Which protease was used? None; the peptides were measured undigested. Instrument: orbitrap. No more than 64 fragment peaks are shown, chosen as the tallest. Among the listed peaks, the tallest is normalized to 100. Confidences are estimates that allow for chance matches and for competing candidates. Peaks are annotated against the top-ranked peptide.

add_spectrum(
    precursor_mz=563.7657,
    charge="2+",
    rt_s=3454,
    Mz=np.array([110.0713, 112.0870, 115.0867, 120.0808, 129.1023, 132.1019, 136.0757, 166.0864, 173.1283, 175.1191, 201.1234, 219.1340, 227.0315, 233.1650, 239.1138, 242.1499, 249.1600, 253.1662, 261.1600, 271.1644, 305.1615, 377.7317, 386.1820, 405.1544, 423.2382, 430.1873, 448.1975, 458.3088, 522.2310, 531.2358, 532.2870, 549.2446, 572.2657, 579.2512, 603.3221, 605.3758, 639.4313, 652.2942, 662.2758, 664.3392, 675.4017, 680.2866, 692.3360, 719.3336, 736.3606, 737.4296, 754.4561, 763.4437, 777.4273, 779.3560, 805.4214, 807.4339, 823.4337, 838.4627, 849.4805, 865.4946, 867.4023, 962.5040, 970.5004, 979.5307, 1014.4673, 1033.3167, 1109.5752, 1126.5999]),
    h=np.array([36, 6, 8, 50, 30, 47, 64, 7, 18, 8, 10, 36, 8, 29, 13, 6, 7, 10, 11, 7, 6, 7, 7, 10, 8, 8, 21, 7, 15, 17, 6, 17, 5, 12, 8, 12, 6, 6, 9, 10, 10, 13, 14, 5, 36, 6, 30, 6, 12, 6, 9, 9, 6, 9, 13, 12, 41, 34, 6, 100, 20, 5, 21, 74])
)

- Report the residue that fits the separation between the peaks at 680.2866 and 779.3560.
  Here the gap is 99.0694, a match for valine (V) with its residue mass of 99.0684.

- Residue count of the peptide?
  Length: 9 residues.

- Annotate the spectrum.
  110.07 → imm H
120.08 → imm F
132.10 → y(1)+
136.08 → imm Y
201.12 → y(2)-H2O+
219.13 → y(2)+
386.18 → int(FHT)
430.19 → b(3)-H2O+
448.20 → b(3)+
531.24 → b(4)-H2O+
549.24 → b(4)+
652.29 → a(5)+
662.28 → b(5)-H2O+
680.29 → b(5)+
779.36 → b(6)+

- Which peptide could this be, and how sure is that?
  1. YFHTMVESL (prob. 99%)
Probably co-isolated: RYSDGLLRF, charge 2, m/z 563.80; its peaks: y(1)+ 166.09, b(4)+ 522.23, b(5)+ 579.25, y(5)+ 605.38, b(6)+ 692.34, b(7)+ 805.42, y(7)+ 807.43, y(8)+ 970.50